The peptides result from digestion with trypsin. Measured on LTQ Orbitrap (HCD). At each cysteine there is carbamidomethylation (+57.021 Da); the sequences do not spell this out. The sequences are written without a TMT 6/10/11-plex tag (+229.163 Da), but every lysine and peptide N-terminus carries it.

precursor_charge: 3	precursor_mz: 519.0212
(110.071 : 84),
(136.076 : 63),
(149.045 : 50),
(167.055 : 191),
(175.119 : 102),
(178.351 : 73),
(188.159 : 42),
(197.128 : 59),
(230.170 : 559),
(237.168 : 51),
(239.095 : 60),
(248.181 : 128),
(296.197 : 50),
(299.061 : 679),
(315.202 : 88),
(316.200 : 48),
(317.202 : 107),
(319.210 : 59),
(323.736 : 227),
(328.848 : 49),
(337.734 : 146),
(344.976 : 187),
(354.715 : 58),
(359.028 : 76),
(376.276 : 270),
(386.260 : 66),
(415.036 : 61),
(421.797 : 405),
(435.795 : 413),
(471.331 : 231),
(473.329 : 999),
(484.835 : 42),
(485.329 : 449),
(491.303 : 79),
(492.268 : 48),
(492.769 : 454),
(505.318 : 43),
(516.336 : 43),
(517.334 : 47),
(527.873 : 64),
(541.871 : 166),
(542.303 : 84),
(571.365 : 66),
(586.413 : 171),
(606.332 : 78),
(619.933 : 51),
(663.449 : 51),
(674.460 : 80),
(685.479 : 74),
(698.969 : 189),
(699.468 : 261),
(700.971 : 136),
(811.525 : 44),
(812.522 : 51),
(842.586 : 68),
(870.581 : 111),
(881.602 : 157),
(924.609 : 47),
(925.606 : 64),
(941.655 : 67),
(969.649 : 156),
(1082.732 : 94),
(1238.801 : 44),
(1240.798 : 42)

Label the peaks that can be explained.
m/z 473.329: y2
m/z 230.170: whole tag
m/z 485.329: b5^2+
m/z 435.795: b4^2+
m/z 376.276: y1
m/z 586.413: y3
m/z 541.871: b6^2+
m/z 881.602: y6
m/z 969.649: b5
m/z 337.734: b2^2+
m/z 870.581: b4
m/z 317.202: b1
m/z 1082.732: b6
m/z 674.460: b2
m/z 685.479: y4
m/z 842.586: a4
m/z 941.655: a5
m/z 386.260: b3^2+
m/z 619.933: y7^2+
m/z 237.168: y2^2+
m/z 296.197: int(PVV)

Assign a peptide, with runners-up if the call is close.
{"SKPVVLPK": "99%"}

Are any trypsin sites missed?
Missed sites: 0.

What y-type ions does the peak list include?
y1, y2, y3, y4, y6 and y7.

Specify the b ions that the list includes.
b1, b2, b3, b4, b5 and b6.

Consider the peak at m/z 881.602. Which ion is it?
The identity of the m/z 881.602 peak is y6: the last 6 residues (PVVLPK), charge 1+.